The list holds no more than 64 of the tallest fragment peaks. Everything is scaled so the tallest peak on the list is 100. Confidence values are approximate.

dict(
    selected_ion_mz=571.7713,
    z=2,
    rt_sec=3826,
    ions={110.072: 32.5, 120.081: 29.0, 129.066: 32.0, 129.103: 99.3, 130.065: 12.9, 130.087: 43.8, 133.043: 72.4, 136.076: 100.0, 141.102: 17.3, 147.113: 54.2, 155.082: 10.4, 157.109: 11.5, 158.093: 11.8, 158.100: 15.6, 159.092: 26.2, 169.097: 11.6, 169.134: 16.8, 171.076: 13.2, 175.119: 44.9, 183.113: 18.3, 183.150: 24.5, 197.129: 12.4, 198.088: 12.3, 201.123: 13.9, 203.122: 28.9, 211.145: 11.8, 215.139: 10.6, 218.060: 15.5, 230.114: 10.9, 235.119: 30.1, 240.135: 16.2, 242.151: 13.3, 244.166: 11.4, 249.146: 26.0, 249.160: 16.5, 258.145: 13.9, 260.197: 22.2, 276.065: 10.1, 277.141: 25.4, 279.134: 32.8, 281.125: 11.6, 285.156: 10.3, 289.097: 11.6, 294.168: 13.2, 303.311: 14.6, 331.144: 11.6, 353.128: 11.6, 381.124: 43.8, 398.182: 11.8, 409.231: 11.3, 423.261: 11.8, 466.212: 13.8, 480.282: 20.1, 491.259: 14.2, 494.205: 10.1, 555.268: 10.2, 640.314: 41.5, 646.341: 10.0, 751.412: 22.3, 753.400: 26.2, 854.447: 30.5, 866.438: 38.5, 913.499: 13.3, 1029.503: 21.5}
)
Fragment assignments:
147.113,y1+ +K
260.197,y2+ +L
423.261,y3+ +Y
480.282,y4+ +G
640.314,y5+ +C(+57.02)
753.400,y6+ +L
854.447,y7+ +T
129.066,b2+ +AG
289.097,b3+ +C(+57.02)
129.103,y1-H2O+
130.087,y1-NH3+
331.144,int LC(+57.02)G
381.124,int C(+57.02)GY
494.205,int LC(+57.02)GY
133.043,imm(C(cam))
136.076,imm(Y)
Best match: AGC(+57.02)TLC(+57.02)GYLK
Chance of being right: 99%
Mods: carbamidomethylation on C3 and carbamidomethylation on C6; Molecular formula: C48H79N13O15S2; Monoisotopic mass: 1141.5260 Da; Precursor error: +1.8 ppm; Cleavages seen: 8 of 9; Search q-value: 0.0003; Protein: Sodium/glucose cotransporter 1 (Slc5a1, Q9QXI6); Residues: 312-321; Protein's organism: Mus musculus; Neutral mass: 1141.528 Da; Residues the ladder does not order: A1-G2

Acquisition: Sample: Mus musculus. Recorded for this sample: strain: C57BL/6J; material: isolated lung alveolar type 2 cells; genotype: Sftpc I73T knock-in (I73T/CreERT). Peptides were produced with trypsin as the protease. The peptide ions were fragmented by HCD; the mass spectrometer was Q Exactive HF.